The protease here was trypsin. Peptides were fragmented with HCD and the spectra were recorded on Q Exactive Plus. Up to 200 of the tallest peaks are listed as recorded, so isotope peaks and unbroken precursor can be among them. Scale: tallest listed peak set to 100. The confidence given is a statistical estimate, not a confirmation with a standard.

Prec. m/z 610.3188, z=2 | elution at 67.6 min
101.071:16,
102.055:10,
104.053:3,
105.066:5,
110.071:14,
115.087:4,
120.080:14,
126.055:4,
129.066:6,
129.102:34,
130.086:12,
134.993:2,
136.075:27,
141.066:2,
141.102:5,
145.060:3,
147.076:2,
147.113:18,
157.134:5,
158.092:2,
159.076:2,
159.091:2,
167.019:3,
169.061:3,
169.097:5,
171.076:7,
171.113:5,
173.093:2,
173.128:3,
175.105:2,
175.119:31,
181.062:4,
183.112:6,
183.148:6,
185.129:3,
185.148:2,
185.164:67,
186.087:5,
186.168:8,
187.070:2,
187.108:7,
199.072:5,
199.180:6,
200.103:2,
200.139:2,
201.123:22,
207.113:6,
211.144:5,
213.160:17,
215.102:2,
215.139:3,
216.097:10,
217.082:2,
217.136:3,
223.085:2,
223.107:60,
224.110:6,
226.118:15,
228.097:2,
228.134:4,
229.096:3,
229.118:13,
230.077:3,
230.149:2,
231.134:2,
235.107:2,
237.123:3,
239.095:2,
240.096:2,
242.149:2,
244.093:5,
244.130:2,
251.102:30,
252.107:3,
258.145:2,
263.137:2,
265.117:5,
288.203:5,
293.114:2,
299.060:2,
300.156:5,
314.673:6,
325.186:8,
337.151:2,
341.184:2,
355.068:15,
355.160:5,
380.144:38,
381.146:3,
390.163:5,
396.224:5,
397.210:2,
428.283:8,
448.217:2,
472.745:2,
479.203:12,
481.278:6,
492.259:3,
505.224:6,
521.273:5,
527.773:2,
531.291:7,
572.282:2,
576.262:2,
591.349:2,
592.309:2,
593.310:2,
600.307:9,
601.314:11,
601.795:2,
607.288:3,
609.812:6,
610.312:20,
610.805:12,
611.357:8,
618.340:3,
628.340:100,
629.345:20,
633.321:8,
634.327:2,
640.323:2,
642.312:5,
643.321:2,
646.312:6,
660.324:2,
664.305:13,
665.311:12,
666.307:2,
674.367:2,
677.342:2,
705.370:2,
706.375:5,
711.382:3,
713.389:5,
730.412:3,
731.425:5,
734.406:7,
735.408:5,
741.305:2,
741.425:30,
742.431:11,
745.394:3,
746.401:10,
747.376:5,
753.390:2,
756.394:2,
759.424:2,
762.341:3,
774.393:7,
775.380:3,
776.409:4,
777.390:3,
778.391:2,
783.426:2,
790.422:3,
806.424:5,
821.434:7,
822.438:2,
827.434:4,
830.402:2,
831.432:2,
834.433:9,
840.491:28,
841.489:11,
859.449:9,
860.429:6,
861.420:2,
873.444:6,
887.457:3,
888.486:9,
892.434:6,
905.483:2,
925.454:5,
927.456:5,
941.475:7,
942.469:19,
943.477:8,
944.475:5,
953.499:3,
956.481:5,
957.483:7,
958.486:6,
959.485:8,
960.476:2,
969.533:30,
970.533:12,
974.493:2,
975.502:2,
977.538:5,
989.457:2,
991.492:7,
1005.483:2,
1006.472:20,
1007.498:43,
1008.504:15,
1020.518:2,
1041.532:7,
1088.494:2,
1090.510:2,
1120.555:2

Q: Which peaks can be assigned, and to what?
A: y(5) (628.340) | a(2) (223.107) | b(3) (380.144) | y(1) (175.119) | y(8) (969.533) | b(2) (251.102) | y(6) (741.425) | y(7) (840.491) | imm. Y (136.075) | y(5) isotope (629.345) | imm. Q (101.071) | y(8) isotope (970.533) | prec-H2O^2 (601.314) | y(6) isotope (742.431) | y(7) isotope (841.489) | imm. E (102.055) | int(PQV) (325.186) | y(4) (531.291) | a(2) isotope (224.110) | y(5)^2 (314.673) | b(3) isotope (381.146) | b(2) isotope (252.107) | y(1)-NH3 (158.092)

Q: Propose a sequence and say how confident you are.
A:
- SYEVIPQVER (99%)

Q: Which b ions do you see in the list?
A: b2 and b3.

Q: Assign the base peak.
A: That peak, m/z 628.340, is y(5): the last 5 residues (PQVER), charge 1+.